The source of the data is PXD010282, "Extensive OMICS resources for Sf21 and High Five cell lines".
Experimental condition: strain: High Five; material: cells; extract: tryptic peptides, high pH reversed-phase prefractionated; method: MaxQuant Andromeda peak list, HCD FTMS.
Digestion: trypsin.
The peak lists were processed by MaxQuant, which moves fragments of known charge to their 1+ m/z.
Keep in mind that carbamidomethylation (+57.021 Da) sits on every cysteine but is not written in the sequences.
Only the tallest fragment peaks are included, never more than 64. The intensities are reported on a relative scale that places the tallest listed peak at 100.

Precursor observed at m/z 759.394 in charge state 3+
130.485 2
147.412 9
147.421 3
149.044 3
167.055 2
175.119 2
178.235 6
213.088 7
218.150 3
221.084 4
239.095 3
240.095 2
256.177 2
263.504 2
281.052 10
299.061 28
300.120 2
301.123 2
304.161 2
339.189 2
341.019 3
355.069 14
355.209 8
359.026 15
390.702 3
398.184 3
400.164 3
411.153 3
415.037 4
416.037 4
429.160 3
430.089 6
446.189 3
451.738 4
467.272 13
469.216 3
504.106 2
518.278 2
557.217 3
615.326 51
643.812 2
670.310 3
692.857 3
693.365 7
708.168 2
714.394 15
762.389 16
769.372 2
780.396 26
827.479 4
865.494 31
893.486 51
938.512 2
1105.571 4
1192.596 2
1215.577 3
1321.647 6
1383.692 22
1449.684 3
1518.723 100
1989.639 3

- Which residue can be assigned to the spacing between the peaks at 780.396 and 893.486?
  The two peaks differ by 113.090; this matches leucine or isoleucine (L/I), residue mass 113.084.

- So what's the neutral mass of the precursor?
  Multiplying (m/z − 1.00728) by 3 gives a neutral mass of 2275.160 Da.

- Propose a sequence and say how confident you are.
  RVPNPESIPDSEQLVPYHAK (almost certain, 99%)

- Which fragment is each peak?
  y2 at 218.15, y3 at 355.21, y4 at 518.28, y5 at 615.33, y6 at 714.39, y7 at 827.48, y12 at 1383.69, b2 at 256.18, b4 at 467.27, b6 at 693.37, b7 at 780.40, b7 2+ at 390.70, b8 at 893.49, b10 at 1105.57, b11 at 1192.60, b12 at 1321.65, y8-NH3 at 938.51, b7-H2O at 762.39, a8 at 865.49, internal-PD at 213.09, internal-PDS at 300.12, internal-PYH at 398.18, internal-PDSE at 429.16, internal-PYHA at 469.22, internal-PDSEQ at 557.22, internal-PDSEQL at 670.31

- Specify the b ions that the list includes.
  b2, b4, b6, b7, b8, b10, b11 and b12.

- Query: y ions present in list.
  y2, y3, y4, y5, y6, y7 and y12.

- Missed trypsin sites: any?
  Missed sites: 1, after R1.

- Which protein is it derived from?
  BRCA1-associated RING domain protein 1-like (LOC113492382, A0A7E5VBK3, Trichoplusia ni), residues 446 to 465.